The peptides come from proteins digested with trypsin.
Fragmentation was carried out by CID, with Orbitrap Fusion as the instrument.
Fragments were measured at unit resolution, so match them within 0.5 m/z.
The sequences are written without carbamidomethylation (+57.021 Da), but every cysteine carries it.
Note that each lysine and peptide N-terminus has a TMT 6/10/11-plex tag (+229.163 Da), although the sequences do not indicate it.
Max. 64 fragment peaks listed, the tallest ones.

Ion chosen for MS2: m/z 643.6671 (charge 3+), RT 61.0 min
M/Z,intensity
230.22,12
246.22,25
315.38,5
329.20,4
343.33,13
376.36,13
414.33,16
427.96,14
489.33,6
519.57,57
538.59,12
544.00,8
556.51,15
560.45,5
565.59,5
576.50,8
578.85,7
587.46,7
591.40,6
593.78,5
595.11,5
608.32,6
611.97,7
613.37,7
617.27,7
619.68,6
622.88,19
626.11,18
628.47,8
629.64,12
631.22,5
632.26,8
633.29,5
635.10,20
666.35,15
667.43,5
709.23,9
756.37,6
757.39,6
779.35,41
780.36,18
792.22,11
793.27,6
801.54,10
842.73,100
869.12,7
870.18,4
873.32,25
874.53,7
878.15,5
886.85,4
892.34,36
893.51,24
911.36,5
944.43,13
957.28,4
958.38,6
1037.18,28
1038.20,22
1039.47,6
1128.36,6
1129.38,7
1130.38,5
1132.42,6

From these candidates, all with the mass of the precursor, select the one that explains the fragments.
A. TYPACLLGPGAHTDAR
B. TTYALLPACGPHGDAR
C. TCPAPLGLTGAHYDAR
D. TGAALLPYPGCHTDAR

Choose B, TTYALLPACGPHGDAR. Tally of matched b and y ions: 4 for A, 13 for B, 7 for C and 6 for D.

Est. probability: 0.99
Annotated peaks: 246.22 -> y2, 519.57 -> y10++, 595.11 -> b3, 632.26 -> y12++, 635.10 -> y6-NH3, 666.35 -> b4, 667.43 -> b4 isotope, 709.23 -> y7, 756.37 -> b12++, 779.35 -> b5, 780.36 -> b5 isotope, 842.73 -> b14++, 878.15 -> b15++, 892.34 -> b6, 893.51 -> b6 isotope, 1037.18 -> y10, 1038.20 -> y10 isotope